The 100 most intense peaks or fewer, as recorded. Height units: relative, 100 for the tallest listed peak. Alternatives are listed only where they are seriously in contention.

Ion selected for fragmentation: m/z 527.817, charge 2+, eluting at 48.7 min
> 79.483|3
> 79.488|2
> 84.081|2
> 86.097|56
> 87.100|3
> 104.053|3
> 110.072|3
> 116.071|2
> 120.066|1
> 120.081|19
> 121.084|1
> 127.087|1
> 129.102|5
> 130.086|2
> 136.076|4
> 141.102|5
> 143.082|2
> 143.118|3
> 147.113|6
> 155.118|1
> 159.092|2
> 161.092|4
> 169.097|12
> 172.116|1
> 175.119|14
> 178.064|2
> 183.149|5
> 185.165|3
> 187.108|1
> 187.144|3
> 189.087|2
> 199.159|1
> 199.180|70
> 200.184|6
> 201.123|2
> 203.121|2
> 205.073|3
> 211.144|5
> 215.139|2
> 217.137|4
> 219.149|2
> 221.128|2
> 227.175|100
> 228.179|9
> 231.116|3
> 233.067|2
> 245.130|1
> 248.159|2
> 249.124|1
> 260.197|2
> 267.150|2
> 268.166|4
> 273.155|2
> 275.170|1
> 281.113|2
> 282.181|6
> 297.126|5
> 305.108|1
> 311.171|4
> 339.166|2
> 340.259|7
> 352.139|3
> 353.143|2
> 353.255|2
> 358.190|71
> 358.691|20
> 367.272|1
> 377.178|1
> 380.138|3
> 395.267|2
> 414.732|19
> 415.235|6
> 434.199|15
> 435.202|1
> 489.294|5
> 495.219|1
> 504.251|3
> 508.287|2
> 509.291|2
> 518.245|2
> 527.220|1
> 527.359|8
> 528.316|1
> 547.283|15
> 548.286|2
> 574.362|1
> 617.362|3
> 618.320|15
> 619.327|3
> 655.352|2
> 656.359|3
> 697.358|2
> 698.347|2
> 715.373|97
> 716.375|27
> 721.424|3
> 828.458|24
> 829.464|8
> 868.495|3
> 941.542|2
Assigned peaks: 175.119 y1, 377.178 y3, 434.199 y4, 547.283 y5, 618.320 y6, 715.373 y7, 358.190 y7++, 828.458 y8, 414.732 y8++, 941.542 y9, 227.175 b2, 340.259 b3, 697.358 y7-H2O, 698.347 y7-NH3, 199.180 a2, 141.102 int PA-CO, 169.097 int PA, 183.149 int LP-CO, 211.144 int LP, 282.181 int LPA, 395.267 int ILPA, 86.097 imm L/I, 87.100 imm L/I isotope, 200.184 a2 isotope, 228.179 b2 isotope, 358.691 y7++ isotope, 415.235 y8++ isotope, 435.202 y4 isotope, 548.286 y5 isotope, 619.327 y6 isotope, 716.375 y7 isotope, 829.464 y8 isotope
Peptide matches:
1) LILPALGSDR - high, 99%
Modified residues: none
Chemical formula: C47H83N13O14
Backbone bonds with an ion: 8 of 9
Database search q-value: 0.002
Neutral mass: 1053.619 Da

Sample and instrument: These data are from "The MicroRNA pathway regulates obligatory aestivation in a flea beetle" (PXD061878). The sample originates from Psylliodes chrysocephalus. Conditions of this sample: material: whole body, adult females (pool of 4). Enzyme: trypsin. Mass spectrometer: Q Exactive. Fragmentation method: HCD.